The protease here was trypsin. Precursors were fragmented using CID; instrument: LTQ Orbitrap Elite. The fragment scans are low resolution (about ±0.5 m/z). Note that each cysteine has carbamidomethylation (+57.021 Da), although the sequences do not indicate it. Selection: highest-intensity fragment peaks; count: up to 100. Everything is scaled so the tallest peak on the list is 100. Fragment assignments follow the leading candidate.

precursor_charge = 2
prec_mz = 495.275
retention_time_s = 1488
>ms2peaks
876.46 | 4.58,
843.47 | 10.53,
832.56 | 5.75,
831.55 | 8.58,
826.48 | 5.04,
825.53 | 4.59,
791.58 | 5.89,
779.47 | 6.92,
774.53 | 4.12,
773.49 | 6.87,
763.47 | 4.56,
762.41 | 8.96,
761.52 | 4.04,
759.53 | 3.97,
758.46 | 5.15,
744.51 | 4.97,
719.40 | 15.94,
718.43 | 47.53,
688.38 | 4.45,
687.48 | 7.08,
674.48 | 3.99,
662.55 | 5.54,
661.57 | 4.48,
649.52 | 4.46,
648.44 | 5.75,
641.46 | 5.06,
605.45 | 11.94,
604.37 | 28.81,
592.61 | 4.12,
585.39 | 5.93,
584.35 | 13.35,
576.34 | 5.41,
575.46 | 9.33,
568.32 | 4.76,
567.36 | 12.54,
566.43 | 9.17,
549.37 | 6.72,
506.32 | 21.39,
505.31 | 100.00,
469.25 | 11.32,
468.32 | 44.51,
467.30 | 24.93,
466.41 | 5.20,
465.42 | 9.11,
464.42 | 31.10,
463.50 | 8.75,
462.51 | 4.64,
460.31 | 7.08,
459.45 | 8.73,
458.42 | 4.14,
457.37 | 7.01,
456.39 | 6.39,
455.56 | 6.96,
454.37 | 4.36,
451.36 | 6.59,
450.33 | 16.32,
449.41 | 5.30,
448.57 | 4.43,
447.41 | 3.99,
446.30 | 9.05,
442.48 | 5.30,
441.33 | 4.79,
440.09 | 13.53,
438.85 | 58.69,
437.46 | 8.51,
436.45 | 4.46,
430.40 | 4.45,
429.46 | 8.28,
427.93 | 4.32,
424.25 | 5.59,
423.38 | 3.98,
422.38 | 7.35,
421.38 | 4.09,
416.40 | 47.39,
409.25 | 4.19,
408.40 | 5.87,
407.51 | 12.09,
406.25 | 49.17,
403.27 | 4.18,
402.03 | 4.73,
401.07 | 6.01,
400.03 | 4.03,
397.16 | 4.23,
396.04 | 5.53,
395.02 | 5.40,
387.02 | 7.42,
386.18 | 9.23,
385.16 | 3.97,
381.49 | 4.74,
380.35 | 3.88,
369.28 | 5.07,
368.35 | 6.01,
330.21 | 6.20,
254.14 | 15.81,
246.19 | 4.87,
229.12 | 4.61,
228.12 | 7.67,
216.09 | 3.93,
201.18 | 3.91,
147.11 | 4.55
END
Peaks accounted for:
- y4, 505.31
- y3, 406.25
- y6, 718.43
- y7++, 416.40
- b5-NH3, 468.32
- y5, 604.37
- b5-H2O, 467.30
- y4 isotope, 506.32
- y6 isotope, 719.40
- b3-H2O, 254.14
- b6, 584.35
- b6-NH3, 567.36
- y5 isotope, 605.45
- b5-NH3 isotope, 469.25
- b8, 843.47
- b4, 386.18
- b6-H2O, 566.43
- y7, 831.55
- b6 isotope, 585.39
- y7 isotope, 832.56
- b8-NH3, 826.48
- y2, 246.19
- b6-NH3 isotope, 568.32
- b8-H2O, 825.53
- y1, 147.11
Best match: GTLNVVCVK
Assignment confidence: 99%
Elemental formula: C42H76N12O13S; Calculated monoisotopic mass: 988.5376 Da; Bonds covered: 7 of 8; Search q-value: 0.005; Neutral mass: 988.535 Da; Order taken from the database: G1-T2